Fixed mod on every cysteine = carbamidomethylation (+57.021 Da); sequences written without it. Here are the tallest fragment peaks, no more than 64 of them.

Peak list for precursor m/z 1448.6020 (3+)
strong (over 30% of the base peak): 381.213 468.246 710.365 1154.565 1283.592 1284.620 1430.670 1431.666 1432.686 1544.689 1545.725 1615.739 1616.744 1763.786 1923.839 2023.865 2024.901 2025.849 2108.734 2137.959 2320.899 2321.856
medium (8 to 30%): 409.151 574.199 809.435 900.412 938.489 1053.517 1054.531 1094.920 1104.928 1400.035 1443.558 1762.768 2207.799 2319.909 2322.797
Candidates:
  TCNCETEDYGEKFDENDVITCFAN[Deamidated]FETDEVELSYAK: 0.40
  TCNCETEDYGEKFDEN[Deamidated]DVITCFANFETDEVELSYAK: 0.15
  TCNCETEDYGEKFDENDVITCFANFETDEVELSYAK with an M+1 precursor: 0.15
  TCN[Deamidated]CETEDYGEKFDENDVITCFANFETDEVELSYAK: 0.10
Fragment ions (first sequence): 381.213 (y3) | 468.246 (y4) | 710.365 (y6) | 809.435 (y7) | 938.489 (y8) | 1053.517 (y9) | 1094.920 (b18-H2O^2+) | 1154.565 (y10) | 1283.592 (y11) | 1400.035 (b23^2+) | 1430.670 (y12) | 1431.666 (y12 iso1) | 1545.725 (y13) | 1616.744 (y14) | 1763.786 (y15) | 1923.839 (y16) | 2024.901 (y17) | 2137.959 (y18) | 2319.909 (b19) | 2320.899 (b19 iso1)

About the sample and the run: The biological material was derived from Cricetulus griseus. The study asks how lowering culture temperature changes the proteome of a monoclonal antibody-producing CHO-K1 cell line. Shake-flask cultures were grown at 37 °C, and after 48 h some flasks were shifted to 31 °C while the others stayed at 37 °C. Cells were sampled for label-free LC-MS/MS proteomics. Sample conditions: strain: CHO-K1 (monoclonal antibody producing); material: cells; medium: SFM-II; treatment: 37 °C (no shift). The digest was prepared with trypsin. Tandem mass spectra were obtained on Orbitrap Eclipse by means of HCD fragmentation.